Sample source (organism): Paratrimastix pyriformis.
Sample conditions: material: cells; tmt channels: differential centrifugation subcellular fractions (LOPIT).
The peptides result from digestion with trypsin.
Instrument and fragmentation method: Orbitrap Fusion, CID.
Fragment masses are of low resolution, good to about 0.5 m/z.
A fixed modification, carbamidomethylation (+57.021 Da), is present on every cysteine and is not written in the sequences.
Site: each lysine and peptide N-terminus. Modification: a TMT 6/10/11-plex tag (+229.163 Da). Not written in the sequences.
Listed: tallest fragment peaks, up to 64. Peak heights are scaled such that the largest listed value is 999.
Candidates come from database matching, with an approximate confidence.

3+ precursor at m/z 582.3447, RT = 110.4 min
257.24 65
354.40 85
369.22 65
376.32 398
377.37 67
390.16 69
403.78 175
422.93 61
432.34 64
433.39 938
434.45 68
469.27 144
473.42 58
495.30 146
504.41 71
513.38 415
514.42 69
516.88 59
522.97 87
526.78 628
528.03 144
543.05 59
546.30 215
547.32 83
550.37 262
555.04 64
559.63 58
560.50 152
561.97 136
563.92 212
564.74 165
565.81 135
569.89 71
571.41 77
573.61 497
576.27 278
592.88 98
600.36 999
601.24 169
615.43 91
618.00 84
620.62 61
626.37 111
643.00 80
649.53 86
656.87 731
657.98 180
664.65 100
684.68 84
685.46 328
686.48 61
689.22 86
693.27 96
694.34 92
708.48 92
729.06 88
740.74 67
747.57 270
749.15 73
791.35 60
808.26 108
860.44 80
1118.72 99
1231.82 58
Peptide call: QHVLVMDFIGK
Estimated confidence: 0.99
Other candidates: none found
PTMs: only the fixed ones
Chemical formula: C75[13C]8H135N17[15N]2O19S
Theoretical neutral mass: 1744.0111 Da
Mass error: +0.6 ppm
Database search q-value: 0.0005
Protein: non-specific serine/threonine protein kinase (PAPYR_11773, A0ABQ8U336)
Residues: 243-253
Precursor neutral mass: 1744.012 Da
Stretches of unproven order: Q1-H2, V3-L4
Fragment annotation: 376.32 = y(1), 433.39 = y(2), 546.30 = y(3), 693.27 = y(4), 626.37 = y(9) 2+, 495.30 = b(2), 354.40 = b(4) 2+, 403.78 = b(5) 2+, 469.27 = b(6) 2+, 526.78 = b(7) 2+, 600.36 = b(8) 2+, 656.87 = b(9) 2+, 685.46 = b(10) 2+, 576.27 = y(8) 2+ or b(3)-H2O, 377.37 = y(1) isotope, 434.45 = y(2) isotope, 547.32 = y(3) isotope